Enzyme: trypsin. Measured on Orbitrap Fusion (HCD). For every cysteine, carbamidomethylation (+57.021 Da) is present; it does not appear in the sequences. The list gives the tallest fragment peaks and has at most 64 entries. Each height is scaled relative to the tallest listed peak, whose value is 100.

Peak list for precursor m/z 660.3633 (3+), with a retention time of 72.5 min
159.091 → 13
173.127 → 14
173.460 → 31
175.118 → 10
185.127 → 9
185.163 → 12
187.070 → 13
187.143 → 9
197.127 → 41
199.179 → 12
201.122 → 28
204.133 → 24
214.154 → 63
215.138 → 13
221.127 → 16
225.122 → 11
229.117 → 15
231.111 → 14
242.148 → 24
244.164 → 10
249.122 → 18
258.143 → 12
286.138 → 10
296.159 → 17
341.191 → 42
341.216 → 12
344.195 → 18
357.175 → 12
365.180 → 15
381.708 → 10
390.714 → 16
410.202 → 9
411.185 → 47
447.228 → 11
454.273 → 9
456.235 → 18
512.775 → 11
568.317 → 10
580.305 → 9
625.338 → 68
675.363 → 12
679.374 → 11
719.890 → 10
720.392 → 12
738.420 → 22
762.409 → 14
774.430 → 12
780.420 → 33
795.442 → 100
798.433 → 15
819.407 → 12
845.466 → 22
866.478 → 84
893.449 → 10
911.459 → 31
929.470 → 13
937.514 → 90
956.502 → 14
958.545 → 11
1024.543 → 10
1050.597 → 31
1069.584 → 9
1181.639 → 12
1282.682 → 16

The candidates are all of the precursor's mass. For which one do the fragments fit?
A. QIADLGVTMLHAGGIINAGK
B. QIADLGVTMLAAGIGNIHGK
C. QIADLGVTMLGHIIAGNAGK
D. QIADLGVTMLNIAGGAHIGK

Answer: B

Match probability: 99%
Explained peaks: 173.13 internal-VT-CO | 185.13 internal-IA | 187.07 internal-AD | 201.12 internal-VT | 204.13 y2+ | 214.15 a2+ | 225.12 b2-NH3+ | 229.12 internal-DL | 242.15 b2+ | 258.14 internal-GVT | 286.14 internal-DLG | 296.16 b3-NH3+ | 341.19 y3+ | 357.18 internal-ADLG | 410.20 b4-H2O+ | 411.19 b4-NH3+ | 454.27 y4+ | 568.32 y5+ | 580.31 b6-H2O+ | 625.34 y6+ | 679.37 b7-H2O+ | 719.89 y15++ | 720.39 y15++ isotope | 738.42 y7+ | 780.42 b8-H2O+ | 795.44 y8+ | 798.43 b8+ | 866.48 y9+ | 911.46 b9-H2O+ | 929.47 b9+ | 937.51 y10+ | 1024.54 b10-H2O+ | 1050.60 y11+ | 1181.64 y12+ | 1282.68 y13+